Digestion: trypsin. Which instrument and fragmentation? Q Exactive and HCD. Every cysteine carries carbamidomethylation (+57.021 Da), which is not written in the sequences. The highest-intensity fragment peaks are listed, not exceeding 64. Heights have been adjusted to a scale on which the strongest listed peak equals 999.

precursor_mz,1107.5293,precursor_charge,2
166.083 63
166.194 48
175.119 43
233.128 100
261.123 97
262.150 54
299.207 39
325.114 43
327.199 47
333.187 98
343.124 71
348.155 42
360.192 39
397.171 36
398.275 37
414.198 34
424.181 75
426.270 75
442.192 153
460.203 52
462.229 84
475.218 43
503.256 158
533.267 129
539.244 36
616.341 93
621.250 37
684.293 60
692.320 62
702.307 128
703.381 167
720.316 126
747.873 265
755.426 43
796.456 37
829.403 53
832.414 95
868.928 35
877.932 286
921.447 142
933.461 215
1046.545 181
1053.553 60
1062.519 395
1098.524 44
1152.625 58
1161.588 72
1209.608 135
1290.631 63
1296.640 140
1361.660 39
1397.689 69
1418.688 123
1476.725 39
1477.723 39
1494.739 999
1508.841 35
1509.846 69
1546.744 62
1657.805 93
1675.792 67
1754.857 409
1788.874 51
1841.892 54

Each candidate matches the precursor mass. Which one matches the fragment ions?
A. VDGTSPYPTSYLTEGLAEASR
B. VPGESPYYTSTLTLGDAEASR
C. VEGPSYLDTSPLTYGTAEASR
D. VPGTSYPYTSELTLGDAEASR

Choice A (VDGTSPYPTSYLTEGLAEASR).

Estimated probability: 99%
Assigned peaks: 175.119 = y1, 233.128 = int PY-CO, 261.123 = int PY, 262.150 = y2, 333.187 = y3, 348.155 = int SPY, 442.192 = b5-H2O, 460.203 = b5, 462.229 = y4, 533.267 = y5, 539.244 = b6-H2O, 692.320 = a7, 702.307 = b7-H2O, 720.316 = b7, 747.873 = y14^2+, 829.403 = y15^2+, 832.414 = y8, 868.928 = y16-H2O^2+, 877.932 = y16^2+, 921.447 = y17^2+, 933.461 = y9, 1046.545 = y10, 1098.524 = precursor-H2O^2+, 1209.608 = y11, 1296.640 = y12, 1397.689 = y13, 1476.725 = y14-H2O, 1477.723 = y14-NH3, 1494.739 = y14, 1657.805 = y15, 1754.857 = y16, 1841.892 = y17